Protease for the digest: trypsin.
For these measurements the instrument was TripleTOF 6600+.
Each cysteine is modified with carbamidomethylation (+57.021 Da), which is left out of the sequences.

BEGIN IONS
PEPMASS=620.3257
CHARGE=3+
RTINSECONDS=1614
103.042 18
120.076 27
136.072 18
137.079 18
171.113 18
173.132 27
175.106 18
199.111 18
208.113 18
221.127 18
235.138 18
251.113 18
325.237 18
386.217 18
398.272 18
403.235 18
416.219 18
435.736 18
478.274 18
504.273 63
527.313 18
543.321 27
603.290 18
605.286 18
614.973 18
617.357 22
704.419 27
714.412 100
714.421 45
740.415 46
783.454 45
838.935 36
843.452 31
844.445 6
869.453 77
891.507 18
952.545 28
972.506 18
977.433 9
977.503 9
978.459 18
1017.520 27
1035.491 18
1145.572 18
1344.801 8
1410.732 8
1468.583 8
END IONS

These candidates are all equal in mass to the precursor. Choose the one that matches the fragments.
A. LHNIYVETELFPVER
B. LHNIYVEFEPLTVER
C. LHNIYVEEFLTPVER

The answer is B, LHNIYVEFEPLTVER. For the b and y ions, the match counts are 4 for A, 9 for B and 6 for C.

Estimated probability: 0.99
Annotated peaks: {"y3": 403.235, "b4": 478.274, "y4": 504.273, "y5": 617.357, "y6": 714.412, "b6": 740.415, "y7": 843.452, "b7": 869.453, "y8-H2O": 972.506, "b9": 1145.572}